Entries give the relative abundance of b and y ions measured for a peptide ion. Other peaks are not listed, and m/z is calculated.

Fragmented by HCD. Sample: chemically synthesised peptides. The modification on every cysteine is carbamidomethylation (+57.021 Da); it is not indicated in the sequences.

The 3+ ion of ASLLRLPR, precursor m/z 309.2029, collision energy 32
159.076;0.06 <b2>
175.119;0.48 <y1>
271.182;0.05 <y4^2>
272.172;0.25 <y2>
327.719;0.23 <b6^2>
384.266;0.41 <y6^2>
385.256;0.27 <y3>
427.782;1.00 <y7^2>
654.441;0.04 <y5>

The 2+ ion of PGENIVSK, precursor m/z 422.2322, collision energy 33
147.113;0.53 <y1>
155.081;0.28 <b2>
234.145;0.96 <y2>
284.124;0.26 <b3>
333.213;0.45 <y3>
398.167;0.90 <b4>
446.297;0.10 <y4>
511.251;0.67 <b5>
560.340;0.15 <y5>
610.320;0.07 <b6>
689.383;0.18 <y6>
746.404;1.00 <y7>

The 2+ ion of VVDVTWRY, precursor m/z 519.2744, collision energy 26
182.081;0.06 <y1>
199.144;0.28 <b2>
314.171;0.17 <b3>
338.182;0.02 <y2>
413.239;0.02 <b4>
428.737;0.01 <b7^2>
469.740;0.01 <y7^2>
514.287;0.01 <b5>
524.262;0.08 <y3>
625.309;0.25 <y4>
724.378;0.14 <y5>
839.405;1.00 <y6>
856.468;0.03 <b7>
938.473;0.11 <y7>

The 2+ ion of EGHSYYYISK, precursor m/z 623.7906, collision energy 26
147.113;0.18 <y1>
234.145;0.71 <y2>
324.130;0.37 <b3>
347.229;0.15 <y3>
411.162;0.14 <b4>
450.680;0.02 <b7^2>
510.292;0.14 <y4>
530.759;1.00 <y8^2>
559.269;0.25 <y9^2>
574.226;0.07 <b5>
673.356;0.17 <y5>
737.289;0.12 <b6>
836.419;0.27 <y6>
900.352;0.27 <b7>
923.451;0.60 <y7>
1013.436;0.20 <b8>
1060.510;0.02 <y8>
1100.468;0.06 <b9>